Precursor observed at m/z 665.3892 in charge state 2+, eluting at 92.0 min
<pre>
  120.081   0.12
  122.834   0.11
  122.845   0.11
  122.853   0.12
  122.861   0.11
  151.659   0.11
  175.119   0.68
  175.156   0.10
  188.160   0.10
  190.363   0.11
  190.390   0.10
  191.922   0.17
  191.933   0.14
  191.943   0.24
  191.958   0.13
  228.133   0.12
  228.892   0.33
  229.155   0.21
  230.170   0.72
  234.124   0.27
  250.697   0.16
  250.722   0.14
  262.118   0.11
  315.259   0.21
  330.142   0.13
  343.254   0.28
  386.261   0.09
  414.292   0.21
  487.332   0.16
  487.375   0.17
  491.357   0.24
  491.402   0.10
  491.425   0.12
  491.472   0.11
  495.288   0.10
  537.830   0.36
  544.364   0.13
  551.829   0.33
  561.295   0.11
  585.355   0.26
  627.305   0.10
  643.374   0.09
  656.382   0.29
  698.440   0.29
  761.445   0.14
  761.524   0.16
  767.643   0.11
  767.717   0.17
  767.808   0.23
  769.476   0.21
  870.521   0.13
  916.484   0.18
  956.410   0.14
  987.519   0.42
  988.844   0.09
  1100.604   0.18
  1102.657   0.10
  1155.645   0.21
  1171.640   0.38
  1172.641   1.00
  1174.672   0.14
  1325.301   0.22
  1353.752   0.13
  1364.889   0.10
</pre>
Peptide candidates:
1. [+229.1629]-LAGNIATLGDR - very strong, 99%
PTMs: a TMT 6/10/11-plex tag on the N-terminus; Elemental formula: C54[13C]4H101N16[15N]O18; Error: +1.8 ppm; Explained intensity: 34%; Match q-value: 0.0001; Protein: KxYKxGKxW signal peptide domain-containing protein (E6L36_06880, A0A853J2C3); Position in protein: 1993-2003; Measured neutral mass: 1328.764 Da; Stretches of unproven order: G3-N4, L8-D10
Fragment matches: {"y1": 175.119, "intact tag": 230.170, "a1": 315.259, "y3-NH3": 330.142, "b1": 343.254, "b2": 414.292, "y5": 561.295, "b4": 585.355, "precursor-H2O^2": 656.382, "b5": 698.440, "b6": 769.476, "b7": 870.521, "y9": 916.484, "y10": 987.519, "b10": 1155.645}

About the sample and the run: Organism of origin: Lacticaseibacillus rhamnosus. Experimental condition: strain: BS-Pro-8 (KCTC 15876BP); material: bacterial vesicles (extracellular vesicles and cell-derived vesicles, pooled); method: TMT 6-plex, nano-LC C18, Orbitrap Exploris 480; tmt channels: extracellular vesicles and cell-derived vesicles. Proteins were subjected to digestion with trypsin. Peptide fragmentation: HCD.